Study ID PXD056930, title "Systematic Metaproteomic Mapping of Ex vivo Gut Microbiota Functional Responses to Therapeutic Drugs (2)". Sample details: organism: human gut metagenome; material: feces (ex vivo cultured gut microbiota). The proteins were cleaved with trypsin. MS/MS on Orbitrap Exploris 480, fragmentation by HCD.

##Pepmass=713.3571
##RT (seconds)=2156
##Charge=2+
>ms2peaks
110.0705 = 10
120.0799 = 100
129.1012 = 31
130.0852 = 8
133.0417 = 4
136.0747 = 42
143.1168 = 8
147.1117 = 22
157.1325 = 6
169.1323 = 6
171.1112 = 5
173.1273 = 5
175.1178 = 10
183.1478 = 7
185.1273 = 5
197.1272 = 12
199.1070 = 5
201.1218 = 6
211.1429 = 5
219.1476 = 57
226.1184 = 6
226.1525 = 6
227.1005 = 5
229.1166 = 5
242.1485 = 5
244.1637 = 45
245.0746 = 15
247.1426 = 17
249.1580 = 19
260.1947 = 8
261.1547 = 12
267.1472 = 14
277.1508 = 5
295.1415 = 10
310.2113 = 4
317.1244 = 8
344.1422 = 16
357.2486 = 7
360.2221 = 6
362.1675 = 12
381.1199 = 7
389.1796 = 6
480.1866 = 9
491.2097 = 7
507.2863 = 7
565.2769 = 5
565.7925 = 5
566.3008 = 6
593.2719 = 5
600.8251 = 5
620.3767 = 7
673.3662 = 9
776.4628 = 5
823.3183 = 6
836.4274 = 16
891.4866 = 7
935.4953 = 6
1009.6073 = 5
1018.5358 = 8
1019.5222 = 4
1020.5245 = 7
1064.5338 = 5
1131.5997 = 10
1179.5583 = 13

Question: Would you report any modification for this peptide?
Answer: Yes, modified as follows: carbamidomethylation on C8.

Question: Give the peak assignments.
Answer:
immonium F: 120.0799
a2: 219.1476
y2: 244.1637
immonium Y: 136.0747
y1-H2O: 129.1012
y1: 147.1117
b2: 247.1426
y7: 836.4274
internal VDE: 344.1422
internal DE: 245.0746
y10: 1179.5583
b3: 362.1675
internal VYGC(+57.02): 480.1866
y6: 673.3662
y1-NH3: 130.0852
internal GC(+57.02)V: 317.1244
b4: 491.2097
internal IP-CO: 183.1478
internal YGC(+57.02): 381.1199
y3: 357.2486
y8: 935.4953
internal EV-CO: 201.1218
y2-H2O: 226.1525
y9: 1064.5338
internal IP: 211.1429
internal EV: 229.1166
internal VIP: 310.2113
immonium C(cam): 133.0417

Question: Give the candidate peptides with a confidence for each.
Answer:
1. FVDEVYGC(+57.02)VIPK - 99%